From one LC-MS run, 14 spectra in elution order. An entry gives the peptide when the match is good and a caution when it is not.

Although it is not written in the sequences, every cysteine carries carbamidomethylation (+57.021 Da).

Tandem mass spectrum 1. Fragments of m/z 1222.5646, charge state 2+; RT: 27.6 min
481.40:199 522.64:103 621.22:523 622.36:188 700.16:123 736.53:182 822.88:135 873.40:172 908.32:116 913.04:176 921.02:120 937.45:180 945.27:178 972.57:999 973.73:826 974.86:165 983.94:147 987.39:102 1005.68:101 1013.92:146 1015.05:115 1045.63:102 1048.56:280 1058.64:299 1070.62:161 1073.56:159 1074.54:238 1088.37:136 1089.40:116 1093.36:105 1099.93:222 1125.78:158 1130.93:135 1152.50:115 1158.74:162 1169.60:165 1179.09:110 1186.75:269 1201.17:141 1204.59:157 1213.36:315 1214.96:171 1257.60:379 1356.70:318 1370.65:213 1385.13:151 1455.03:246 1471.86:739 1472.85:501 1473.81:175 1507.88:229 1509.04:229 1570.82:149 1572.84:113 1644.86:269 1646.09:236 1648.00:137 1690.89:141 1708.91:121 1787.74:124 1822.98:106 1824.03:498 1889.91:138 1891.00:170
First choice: WMVHGTSHHLGLDVHDCSQAR as its M+1 isotope
Match probability: 99%
Close rivals: none
Calculated mass: 2442.1070 Da | Explained intensity: 46% | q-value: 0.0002 | Measured neutral mass: 2443.115 Da (M+1 peak)
Annotation: 621.22 y5, 622.36 y5 iso1, 736.53 y6, 873.40 y7, 972.57 y8, 1045.63 a9, 1070.62 y9-NH3, 1073.56 b9, 1186.75 b10, 1213.36 prec-H2O 2+, 1257.60 y11, 1356.70 b12, 1370.65 y12, 1471.86 b13, 1472.85 b13 iso1, 1507.88 y13, 1509.04 y13 iso1, 1570.82 b14, 1644.86 y14, 1822.98 b16, 1889.91 y17, 1891.00 y17 iso1

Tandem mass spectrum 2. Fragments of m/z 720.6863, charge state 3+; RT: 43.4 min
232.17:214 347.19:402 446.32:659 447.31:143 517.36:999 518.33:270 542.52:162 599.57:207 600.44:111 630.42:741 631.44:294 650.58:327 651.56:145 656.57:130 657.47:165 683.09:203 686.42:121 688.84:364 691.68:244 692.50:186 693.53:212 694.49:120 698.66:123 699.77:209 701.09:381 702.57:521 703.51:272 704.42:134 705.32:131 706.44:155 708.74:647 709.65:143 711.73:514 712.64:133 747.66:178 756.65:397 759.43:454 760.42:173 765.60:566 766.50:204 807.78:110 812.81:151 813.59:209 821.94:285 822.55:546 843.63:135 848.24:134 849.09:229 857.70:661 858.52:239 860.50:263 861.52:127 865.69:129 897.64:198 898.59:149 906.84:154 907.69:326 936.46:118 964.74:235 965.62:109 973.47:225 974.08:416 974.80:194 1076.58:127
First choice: FAVHGSGLQDADTTEIAVDGR as its M+1 isotope
Match probability: 98%
Close rivals: none
Calculated mass: 2158.0291 Da | Explained intensity: 45% | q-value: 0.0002 | Measured neutral mass: 2159.037 Da (M+1 peak)
Annotation: 232.17 y2, 347.19 y3, 446.32 y4, 447.31 y4 iso1, 517.36 y5, 518.33 y5 iso1, 542.52 b11 2+, 630.42 y6, 631.44 y6 iso1, 650.58 b13 2+, 701.09 b14 2+, 759.43 y7, 760.42 y7 iso1, 765.60 b15 2+, 821.94 b16 2+, 857.70 b17 2+, 860.50 y8, 861.52 y8 iso1, 897.64 b9, 964.74 b19 2+, 1076.58 y10

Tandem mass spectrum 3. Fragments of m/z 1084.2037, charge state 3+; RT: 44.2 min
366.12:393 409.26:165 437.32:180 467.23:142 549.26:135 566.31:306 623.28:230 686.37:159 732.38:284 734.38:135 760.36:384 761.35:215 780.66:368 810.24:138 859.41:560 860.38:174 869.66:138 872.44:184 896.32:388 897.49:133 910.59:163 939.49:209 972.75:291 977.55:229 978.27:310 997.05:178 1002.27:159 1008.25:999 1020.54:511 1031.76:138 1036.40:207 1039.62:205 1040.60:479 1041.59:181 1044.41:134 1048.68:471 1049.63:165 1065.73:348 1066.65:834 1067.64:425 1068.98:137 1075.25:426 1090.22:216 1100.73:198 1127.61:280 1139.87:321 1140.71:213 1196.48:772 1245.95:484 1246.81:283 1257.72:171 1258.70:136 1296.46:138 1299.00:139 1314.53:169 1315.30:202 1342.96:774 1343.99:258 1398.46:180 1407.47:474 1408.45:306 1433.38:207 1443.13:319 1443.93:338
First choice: VEHAEGHVIVTCEGGDRFEGSSLVLTTPPR as its M+1 isotope
Match probability: 90%
Close rivals: none
Calculated mass: 3248.5884 Da | Explained intensity: 44% | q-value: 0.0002 | Measured neutral mass: 3249.589 Da (M+1 peak)
Annotation: 366.12 b3, 409.26 a4, 437.32 b4, 566.31 b5, 623.28 b6, 732.38 a7, 780.66 y14 2+, 859.41 b8, 860.38 b8 iso1, 896.32 y8, 897.49 y8 iso1, 1008.25 y28 3+, 1039.62 y19 2+, 1090.22 y20 2+, 1127.61 y11, 1139.87 y21 2+, 1196.48 y22 2+, 1245.95 y23 2+, 1314.53 y24 2+ or b12-H2O, 1342.96 y25 2+, 1407.47 y26 2+, 1443.13 y27 2+

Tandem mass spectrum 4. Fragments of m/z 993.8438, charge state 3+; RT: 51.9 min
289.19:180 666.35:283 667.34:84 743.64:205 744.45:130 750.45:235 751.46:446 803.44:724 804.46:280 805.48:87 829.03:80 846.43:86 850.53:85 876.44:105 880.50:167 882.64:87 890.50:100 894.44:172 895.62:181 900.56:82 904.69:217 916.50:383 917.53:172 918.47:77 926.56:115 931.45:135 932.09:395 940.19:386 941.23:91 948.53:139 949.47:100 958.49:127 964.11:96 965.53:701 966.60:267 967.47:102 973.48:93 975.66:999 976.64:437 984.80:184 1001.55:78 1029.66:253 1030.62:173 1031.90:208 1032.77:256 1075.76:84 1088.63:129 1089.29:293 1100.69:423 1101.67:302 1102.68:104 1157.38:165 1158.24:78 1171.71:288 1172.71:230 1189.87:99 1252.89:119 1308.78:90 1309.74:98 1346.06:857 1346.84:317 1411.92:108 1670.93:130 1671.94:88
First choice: ADSGVSNLTRPEAISATHAALLHYVDNR as its M+1 isotope
Match probability: 90%
Close rivals: none
Calculated mass: 2977.5006 Da | Explained intensity: 53% | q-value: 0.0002 | Measured neutral mass: 2978.510 Da (M+1 peak)
Annotation: 289.19 y2, 666.35 y5, 667.34 y5 iso1, 803.44 y6, 804.46 y6 iso1, 850.53 y23 3+, 876.44 y16 2+, 895.62 b18-H2O 2+, 904.69 b18 2+, 916.50 y7, 917.53 y7 iso1, 940.19 b19 2+, 975.66 b20 2+, 1001.55 b10, 1029.66 y8, 1030.62 y8 iso1, 1088.63 b22 2+, 1100.69 y9, 1101.67 y9 iso1, 1157.38 b23 2+, 1171.71 y10, 1172.71 y10 iso1, 1308.78 y11, 1346.06 b26 2+, 1411.92 b14, 1670.93 b17, 1671.94 b17 iso1

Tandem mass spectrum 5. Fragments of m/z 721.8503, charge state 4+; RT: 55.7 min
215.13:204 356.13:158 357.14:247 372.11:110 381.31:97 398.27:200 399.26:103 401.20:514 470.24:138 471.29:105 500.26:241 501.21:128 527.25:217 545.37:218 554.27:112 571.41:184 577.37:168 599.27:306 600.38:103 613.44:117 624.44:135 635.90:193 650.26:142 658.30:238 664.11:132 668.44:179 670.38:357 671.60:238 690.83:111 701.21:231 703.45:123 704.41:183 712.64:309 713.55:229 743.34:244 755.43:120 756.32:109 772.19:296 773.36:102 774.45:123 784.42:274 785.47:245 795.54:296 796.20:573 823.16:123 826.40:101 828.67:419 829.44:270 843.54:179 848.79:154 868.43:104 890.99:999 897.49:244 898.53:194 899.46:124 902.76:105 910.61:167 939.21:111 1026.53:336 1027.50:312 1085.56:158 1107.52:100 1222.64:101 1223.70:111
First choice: DVWVASGHVGVFNDPLTECLSCHKR as its M+1 isotope
Match probability: 85%
Close rivals: DVWVASGHVGVFN(deam)DPLTECLSCHKR (5%)
Calculated mass: 2882.3592 Da | Explained intensity: 19% | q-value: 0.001 | Measured neutral mass: 2883.372 Da (M+1 peak)
Annotation for the leading candidate: 215.13 b2, 401.20 b3, 500.26 b4, 545.37 y8 2+ or b11-H2O 2+, 571.41 b5, 658.30 b6, 670.38 y5-NH3, 828.67 y22 3+, 1107.52 b11, 1222.64 b22 2+

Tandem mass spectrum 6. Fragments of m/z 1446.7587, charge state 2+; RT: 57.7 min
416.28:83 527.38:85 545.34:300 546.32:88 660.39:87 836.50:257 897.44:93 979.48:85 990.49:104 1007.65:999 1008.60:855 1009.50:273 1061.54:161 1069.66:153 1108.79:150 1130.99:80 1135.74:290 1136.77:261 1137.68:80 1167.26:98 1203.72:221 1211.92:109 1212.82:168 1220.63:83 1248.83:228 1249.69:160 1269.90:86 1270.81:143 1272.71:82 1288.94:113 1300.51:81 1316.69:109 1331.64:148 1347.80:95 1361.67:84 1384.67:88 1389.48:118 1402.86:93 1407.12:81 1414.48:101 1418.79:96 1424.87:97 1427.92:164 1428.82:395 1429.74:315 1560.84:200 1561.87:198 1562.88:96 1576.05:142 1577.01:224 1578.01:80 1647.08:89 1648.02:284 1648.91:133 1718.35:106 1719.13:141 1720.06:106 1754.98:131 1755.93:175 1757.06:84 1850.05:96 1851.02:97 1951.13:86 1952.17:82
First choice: GIIANPNCTTMAAMPVLKPLHDEAGLR as its M+2 isotope
Match probability: 75%
Close rivals: GIIANPN(deam)CTTMAAMPVLKPLHDEAGLR as its M+1 isotope (10%)
Measured neutral mass: 2891.503 Da (M+2 peak)
Annotation for the leading candidate: 416.28 y4, 527.38 y5-H2O, 545.34 y5, 546.32 y5 iso1, 660.39 y6, 1007.65 y9, 1135.74 y10, 1136.77 y10 iso1, 1211.92 y22 2+, 1248.83 y11, 1249.69 y11 iso1, 1347.80 y12, 1418.79 a14, 1427.92 y13-NH3, 1428.82 b14-H2O, 1429.74 b14-H2O iso1, 1576.05 y14, 1647.08 y15, 1755.93 b17, 1757.06 b17 iso1

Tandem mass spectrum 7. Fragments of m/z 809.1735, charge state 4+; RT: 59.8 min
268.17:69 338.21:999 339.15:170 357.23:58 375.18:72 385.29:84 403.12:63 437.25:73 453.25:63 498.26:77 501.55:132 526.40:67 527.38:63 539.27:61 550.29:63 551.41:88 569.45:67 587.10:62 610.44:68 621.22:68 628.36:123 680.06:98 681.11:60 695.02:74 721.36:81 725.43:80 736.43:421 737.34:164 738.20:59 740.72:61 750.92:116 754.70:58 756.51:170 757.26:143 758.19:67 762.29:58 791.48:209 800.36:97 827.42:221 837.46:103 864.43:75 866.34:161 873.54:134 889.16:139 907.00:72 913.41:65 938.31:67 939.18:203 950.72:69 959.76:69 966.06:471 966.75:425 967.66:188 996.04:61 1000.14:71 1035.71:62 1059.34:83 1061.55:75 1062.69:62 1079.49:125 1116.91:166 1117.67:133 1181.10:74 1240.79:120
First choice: ATLVIAGKPDPEVAHLFDELDKHPSVDYR as its M+1 isotope
Match probability: 99%
Close rivals: none
Calculated mass: 3231.6564 Da | Explained intensity: 53% | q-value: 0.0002 | Measured neutral mass: 3232.665 Da (M+1 peak)
Annotation: 338.21 y2, 385.29 b4, 437.25 y7 2+, 453.25 y3, 498.26 b5, 501.55 y8 2+, 551.41 b6-H2O, 569.45 b6, 680.06 y11 2+, 736.43 y6, 737.34 y6 iso1, 754.70 b8, 756.51 y19 3+, 827.42 y21 3+ or b23-H2O 3+, 873.54 y7, 938.31 b18 2+, 966.06 b27 3+, 966.75 b10, 967.66 b10 iso1, 1035.71 a11, 1059.34 b20 2+, 1116.91 b21 2+

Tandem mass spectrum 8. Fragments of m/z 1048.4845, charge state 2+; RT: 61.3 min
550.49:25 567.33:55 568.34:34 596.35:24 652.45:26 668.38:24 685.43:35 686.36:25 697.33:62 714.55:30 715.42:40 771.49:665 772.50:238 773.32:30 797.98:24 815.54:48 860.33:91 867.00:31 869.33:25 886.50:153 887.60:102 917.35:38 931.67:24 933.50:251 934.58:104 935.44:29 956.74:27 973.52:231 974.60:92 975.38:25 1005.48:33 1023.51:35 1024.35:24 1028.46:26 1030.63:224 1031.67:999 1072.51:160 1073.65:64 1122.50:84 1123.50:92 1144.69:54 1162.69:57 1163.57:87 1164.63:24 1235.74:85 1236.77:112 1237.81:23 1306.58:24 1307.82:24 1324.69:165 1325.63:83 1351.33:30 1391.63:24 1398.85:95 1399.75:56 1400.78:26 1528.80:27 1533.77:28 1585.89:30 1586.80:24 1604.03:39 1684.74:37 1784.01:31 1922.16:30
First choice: YAEFGEYYVSN(deam)GFGVVHR as its M+1 isotope
Match probability: 65%
Close rivals: none
Measured neutral mass: 2094.954 Da (M+1 peak)
Annotation: 567.33 y5, 697.33 b6, 714.55 y6, 771.49 y7, 772.50 y7 iso1, 860.33 b7, 886.50 y8, 887.60 y8 iso1, 973.52 y9, 974.60 y9 iso1, 1005.48 b8-H2O, 1023.51 b8, 1024.35 b8 iso1, 1072.51 y10, 1073.65 y10 iso1, 1122.50 b9, 1235.74 y11, 1306.58 b11-H2O, 1324.69 b11, 1325.63 b11 iso1, 1398.85 y12, 1399.75 y12 iso1, 1528.80 b13, 1684.74 b15

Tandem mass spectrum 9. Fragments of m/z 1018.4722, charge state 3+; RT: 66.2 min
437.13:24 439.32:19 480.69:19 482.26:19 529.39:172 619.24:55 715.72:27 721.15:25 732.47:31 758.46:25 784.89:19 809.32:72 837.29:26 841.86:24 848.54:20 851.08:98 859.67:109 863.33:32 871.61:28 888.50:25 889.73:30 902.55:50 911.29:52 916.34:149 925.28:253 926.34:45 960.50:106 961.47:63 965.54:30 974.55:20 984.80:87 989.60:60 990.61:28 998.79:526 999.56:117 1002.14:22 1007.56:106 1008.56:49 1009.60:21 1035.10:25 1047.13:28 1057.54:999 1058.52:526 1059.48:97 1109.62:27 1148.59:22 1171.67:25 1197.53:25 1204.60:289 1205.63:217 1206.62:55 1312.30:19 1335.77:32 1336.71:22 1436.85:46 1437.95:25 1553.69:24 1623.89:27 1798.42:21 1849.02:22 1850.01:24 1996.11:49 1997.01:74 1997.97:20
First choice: GGLFHTSGHLPYYADTMFPPMLADEER as its M+1 isotope
Match probability: 90%
Close rivals: none
Calculated mass: 3051.3895 Da | Explained intensity: 71% | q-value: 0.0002 | Measured neutral mass: 3052.395 Da (M+1 peak)
Annotation: 529.39 y9 2+, 619.24 y5, 732.47 y6, 859.67 b16 2+, 863.33 y7, 916.34 b17-H2O 2+ or b17-NH3 2+, 925.28 b17 2+, 960.50 y8, 961.47 y8 iso1, 998.79 b18 2+, 1007.56 b10, 1008.56 b10 iso1, 1047.13 b19 2+, 1057.54 y9, 1058.52 y9 iso1, 1148.59 y19 2+, 1204.60 y10, 1205.63 y10 iso1, 1335.77 y11, 1336.71 y11 iso1, 1849.02 b17, 1850.01 b17 iso1

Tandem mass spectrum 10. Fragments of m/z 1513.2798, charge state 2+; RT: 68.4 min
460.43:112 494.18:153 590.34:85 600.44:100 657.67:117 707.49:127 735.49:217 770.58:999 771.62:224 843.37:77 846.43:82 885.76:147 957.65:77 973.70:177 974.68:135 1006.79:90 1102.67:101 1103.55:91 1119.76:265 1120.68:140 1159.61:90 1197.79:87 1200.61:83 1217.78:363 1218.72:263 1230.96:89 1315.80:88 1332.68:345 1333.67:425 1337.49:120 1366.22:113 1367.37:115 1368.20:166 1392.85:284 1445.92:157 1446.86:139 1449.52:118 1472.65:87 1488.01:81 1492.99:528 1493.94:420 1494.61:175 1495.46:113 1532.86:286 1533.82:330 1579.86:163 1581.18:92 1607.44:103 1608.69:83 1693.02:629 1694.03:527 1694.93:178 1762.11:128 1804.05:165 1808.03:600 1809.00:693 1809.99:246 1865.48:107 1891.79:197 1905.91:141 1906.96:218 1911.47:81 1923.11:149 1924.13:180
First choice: KIHVEQPAAQDDLSPFEFSDLGQALLR as its M+1 isotope
Match probability: 60%
Close rivals: KIHVEQPAAQ(deam)DDLSPFEFSDLGQALLR (30%)
Measured neutral mass: 3024.545 Da (M+1 peak)
Annotation for the leading candidate: 460.43 b4-H2O, 590.34 b5-NH3, 600.44 y5, 707.49 a6, 735.49 b6, 770.58 y7, 771.62 y7 iso1, 885.76 y8, 957.65 b9-NH3, 974.68 b9, 1102.67 b10, 1119.76 y10, 1120.68 y10 iso1, 1200.61 b11-NH3, 1217.78 b11, 1218.72 b11 iso1, 1315.80 b12-NH3, 1332.68 b12, 1445.92 b13, 1446.86 b13 iso1, 1492.99 y13, 1493.94 y13 iso1, 1532.86 b14, 1533.82 b14 iso1, 1579.86 y14, 1693.02 y15, 1694.03 y15 iso1, 1808.03 y16, 1809.00 y16 iso1, 1923.11 y17, 1924.13 y17 iso1

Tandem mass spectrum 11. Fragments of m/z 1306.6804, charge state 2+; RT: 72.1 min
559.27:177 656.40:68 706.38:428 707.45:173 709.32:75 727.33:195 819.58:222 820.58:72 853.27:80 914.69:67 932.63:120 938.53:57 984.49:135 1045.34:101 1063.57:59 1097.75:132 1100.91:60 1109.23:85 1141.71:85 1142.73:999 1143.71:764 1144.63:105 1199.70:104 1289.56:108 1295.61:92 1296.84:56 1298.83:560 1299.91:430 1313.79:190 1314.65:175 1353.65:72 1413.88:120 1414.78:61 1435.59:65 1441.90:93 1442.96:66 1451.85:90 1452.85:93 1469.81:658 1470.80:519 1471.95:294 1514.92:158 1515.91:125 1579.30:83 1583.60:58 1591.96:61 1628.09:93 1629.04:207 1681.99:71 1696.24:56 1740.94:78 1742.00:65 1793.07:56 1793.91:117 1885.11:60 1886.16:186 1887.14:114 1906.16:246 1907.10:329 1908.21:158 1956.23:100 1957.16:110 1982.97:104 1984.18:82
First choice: GTTAHGMAGSLLTDGVPLLIFPEGTR as its M+1 isotope
Match probability: 99%
Close rivals: none
Calculated mass: 2610.3476 Da | Explained intensity: 76% | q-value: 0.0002 | Measured neutral mass: 2611.346 Da (M+1 peak)
Annotation: 559.27 y5, 656.40 b7, 706.38 y6, 707.45 y6 iso1, 709.32 b8-H2O, 727.33 b8, 819.58 y7, 820.58 y7 iso1, 853.27 b10-H2O, 932.63 y8, 984.49 b11, 1063.57 y21-H2O 2+, 1097.75 b12, 1142.73 y10, 1143.71 y10 iso1, 1295.61 b14-H2O, 1298.83 y12, 1299.91 y12 iso1, 1313.79 b14, 1314.65 b14 iso1, 1353.65 b15-NH3, 1413.88 y13, 1414.78 y13 iso1, 1441.90 a16, 1451.85 b16-H2O, 1469.81 b16, 1470.80 b16 iso1, 1514.92 y14, 1515.91 y14 iso1, 1628.09 y15, 1740.94 y16, 1742.00 y16 iso1, 1793.07 b19, 1885.11 y18, 1906.16 b20, 1907.10 b20 iso1, 1956.23 y19, 1957.16 y19 iso1

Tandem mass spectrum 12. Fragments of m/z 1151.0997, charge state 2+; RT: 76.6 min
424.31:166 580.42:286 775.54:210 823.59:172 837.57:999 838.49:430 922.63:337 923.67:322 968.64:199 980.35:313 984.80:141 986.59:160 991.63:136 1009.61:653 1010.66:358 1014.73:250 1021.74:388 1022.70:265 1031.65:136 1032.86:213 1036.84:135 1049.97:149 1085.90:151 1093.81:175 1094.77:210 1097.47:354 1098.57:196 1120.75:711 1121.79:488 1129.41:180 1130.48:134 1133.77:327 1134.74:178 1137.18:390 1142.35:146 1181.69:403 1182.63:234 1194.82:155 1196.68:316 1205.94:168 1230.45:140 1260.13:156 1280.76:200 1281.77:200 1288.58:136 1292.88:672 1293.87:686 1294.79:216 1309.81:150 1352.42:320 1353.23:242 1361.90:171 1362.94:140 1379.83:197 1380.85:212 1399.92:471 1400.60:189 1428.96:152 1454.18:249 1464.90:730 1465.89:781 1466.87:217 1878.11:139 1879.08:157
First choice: RFSFTALVVVGDGN(deam)GTVGVGYGK
Match probability: 90%
Close rivals: none
Calculated mass: 2300.1801 Da | Explained intensity: 56% | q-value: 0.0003 | Measured neutral mass: 2300.185 Da
Annotation: 424.31 y4, 580.42 y6, 823.59 b7, 837.57 y9, 838.49 y9 iso1, 922.63 b8, 991.63 y11-H2O, 1009.61 y11, 1010.66 y11 iso1, 1021.74 b9, 1022.70 b9 iso1, 1120.75 b10, 1121.79 b10 iso1, 1142.35 prec-H2O 2+, 1181.69 y13, 1182.63 y13 iso1, 1280.76 y14, 1281.77 y14 iso1, 1292.88 b12, 1293.87 b12 iso1, 1379.83 y15, 1380.85 y15 iso1, 1464.90 b14, 1465.89 b14 iso1, 1878.11 b19, 1879.08 b19 iso1

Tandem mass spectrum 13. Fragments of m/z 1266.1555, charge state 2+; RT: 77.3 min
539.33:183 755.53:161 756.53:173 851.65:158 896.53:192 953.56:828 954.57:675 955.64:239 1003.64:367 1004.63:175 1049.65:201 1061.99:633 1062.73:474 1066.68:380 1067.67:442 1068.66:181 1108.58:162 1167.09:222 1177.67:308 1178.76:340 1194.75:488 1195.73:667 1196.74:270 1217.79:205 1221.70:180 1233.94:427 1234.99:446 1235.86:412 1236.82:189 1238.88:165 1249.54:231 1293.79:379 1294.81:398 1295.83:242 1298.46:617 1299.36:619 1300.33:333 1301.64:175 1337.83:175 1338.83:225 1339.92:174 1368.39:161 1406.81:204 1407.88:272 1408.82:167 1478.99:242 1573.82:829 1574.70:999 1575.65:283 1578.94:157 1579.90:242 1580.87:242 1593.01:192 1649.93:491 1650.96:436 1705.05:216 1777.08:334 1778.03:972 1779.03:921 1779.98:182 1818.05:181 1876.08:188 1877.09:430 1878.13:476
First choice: EAANGLVVGAGN(deam)ALVQIGSETDFVAK
Match probability: 70%
Close rivals: EAAN(deam)GLVVGAGNALVQIGSETDFVAK (10%)
Measured neutral mass: 2530.296 Da
Annotation for the leading candidate: 539.33 b6-NH3, 896.53 y8, 953.56 y9, 1049.65 y10-NH3, 1066.68 y10, 1108.58 b13-NH3, 1177.67 y11-NH3, 1194.75 y11, 1221.70 b14-NH3, 1238.88 b14, 1293.79 y12, 1337.83 b15, 1406.81 y13, 1578.94 b17, 1593.01 y15, 1649.93 y16, 1650.96 y16 iso1, 1705.05 b19-H2O, 1778.03 y18, 1779.03 y18 iso1, 1877.09 y19, 1878.13 y19 iso1

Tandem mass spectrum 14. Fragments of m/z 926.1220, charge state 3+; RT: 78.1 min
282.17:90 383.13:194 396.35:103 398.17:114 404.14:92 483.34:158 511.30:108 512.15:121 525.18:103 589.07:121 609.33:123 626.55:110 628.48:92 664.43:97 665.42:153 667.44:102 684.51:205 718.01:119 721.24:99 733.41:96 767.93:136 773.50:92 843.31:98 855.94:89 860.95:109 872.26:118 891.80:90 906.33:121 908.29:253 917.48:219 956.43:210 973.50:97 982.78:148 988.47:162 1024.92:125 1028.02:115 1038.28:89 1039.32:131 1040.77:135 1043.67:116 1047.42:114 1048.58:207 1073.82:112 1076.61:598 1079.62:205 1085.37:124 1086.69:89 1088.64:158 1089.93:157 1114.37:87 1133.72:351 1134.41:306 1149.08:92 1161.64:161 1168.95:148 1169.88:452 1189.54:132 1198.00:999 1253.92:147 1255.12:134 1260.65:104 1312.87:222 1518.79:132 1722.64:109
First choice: LGVIGAN(deam)GMIEADIYGNVNSTHVMGSR
Match probability: 65%
Close rivals: none
Measured neutral mass: 2775.344 Da
Annotation: 383.13 b4, 483.34 a6, 511.30 b6, 609.33 b7-NH3, 626.55 b7, 665.42 b8-H2O, 718.01 y20 3+, 767.93 y14 2+, 860.95 y16 2+, 988.47 y9, 1047.42 y19 2+, 1133.72 y21 2+, 1168.95 y22 2+, 1198.00 y23 2+, 1253.92 y24 2+, 1518.79 b15

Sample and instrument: Sample species: Cutibacterium granulosum DSM 20700. Proteins were digested with trypsin. Data were collected with CID fragmentation on Orbitrap Fusion Lumos. Fragment m/z values are accurate only to about 0.5.